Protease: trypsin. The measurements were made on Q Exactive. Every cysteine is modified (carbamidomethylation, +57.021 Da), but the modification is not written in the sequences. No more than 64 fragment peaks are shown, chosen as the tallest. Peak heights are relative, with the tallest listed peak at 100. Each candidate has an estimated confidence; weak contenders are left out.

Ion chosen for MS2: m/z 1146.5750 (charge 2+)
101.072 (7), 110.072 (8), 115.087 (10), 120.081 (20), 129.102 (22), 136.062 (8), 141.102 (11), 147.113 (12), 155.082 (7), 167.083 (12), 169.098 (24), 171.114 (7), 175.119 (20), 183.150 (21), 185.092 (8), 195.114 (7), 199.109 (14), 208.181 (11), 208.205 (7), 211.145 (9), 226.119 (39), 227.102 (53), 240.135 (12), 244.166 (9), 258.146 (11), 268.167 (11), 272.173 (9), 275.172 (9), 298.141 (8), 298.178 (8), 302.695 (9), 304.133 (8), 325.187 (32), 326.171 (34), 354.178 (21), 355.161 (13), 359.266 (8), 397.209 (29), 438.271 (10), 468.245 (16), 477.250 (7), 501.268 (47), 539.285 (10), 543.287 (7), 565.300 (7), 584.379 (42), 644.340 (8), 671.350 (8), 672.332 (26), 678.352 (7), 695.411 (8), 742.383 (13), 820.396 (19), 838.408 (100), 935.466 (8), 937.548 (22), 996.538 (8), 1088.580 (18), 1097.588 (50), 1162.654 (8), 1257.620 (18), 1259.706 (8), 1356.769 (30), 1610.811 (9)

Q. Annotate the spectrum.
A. b7-H3PO4+ at 838.41; parent-H3PO4++ at 1097.59; y5+ at 584.38; PQV internal at 325.19; y12+ at 1356.77; b5+ at 672.33; y1-H2O+ at 129.10; y8+ at 937.55; QPQ internal at 354.18; b11-H3PO4+ at 1257.62; b2-H2O+ at 240.14; y1+ at 147.11; b2+ at 258.15; PQVI internal at 438.27; b14-H3PO4+ at 1610.81; y3+ at 359.27; y11+ at 1259.71; b8-H3PO4+ at 935.47; a5+ at 644.34; y6-NH3+ at 695.41; y10+ at 1162.65; imm. Q at 101.07; b4+ at 543.29

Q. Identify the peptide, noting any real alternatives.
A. EKEREPS[Phospho]PPPQPQQPQVIK
How sure: 99%
Lower-ranked matches: -